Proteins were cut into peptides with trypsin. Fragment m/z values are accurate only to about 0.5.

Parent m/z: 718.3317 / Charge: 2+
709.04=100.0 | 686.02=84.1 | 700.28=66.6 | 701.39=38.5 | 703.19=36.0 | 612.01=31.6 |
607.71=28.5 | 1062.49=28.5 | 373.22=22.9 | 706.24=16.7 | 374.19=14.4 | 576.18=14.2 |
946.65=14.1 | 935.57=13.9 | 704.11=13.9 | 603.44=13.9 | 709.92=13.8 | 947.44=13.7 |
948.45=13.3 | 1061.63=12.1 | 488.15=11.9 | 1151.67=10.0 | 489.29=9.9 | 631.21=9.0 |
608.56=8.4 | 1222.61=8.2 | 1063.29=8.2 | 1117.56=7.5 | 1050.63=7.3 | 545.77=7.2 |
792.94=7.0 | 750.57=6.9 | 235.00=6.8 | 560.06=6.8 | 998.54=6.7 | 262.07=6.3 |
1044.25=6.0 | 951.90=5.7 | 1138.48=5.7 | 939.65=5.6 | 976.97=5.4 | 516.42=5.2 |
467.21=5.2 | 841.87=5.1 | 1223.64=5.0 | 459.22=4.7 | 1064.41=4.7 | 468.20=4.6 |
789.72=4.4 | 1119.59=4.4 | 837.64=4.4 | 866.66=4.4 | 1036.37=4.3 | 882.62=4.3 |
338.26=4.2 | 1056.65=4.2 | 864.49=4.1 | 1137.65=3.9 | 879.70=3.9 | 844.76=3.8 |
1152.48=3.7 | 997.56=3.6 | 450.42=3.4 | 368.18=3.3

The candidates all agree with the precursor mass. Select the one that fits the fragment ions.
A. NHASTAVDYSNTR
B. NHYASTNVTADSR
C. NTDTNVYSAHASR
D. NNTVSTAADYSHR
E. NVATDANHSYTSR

E: NVATDANHSYTSR. b and y ions matched: 1 for A, 2 for B, 3 for C, 3 for D and 12 for E.

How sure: secure, 99%
Annotation:
m/z 262.07: y2+
m/z 750.57: y6+
m/z 864.49: y7+
m/z 935.57: y8+
m/z 1050.63: y9+
m/z 1151.67: y10+
m/z 1222.61: y11+
m/z 612.01: y11++
m/z 368.18: b4-H2O+
m/z 1056.65: b10-NH3+
m/z 709.04: prec-H2O++
m/z 1152.48: y10+ isotope
m/z 1223.64: y11+ isotope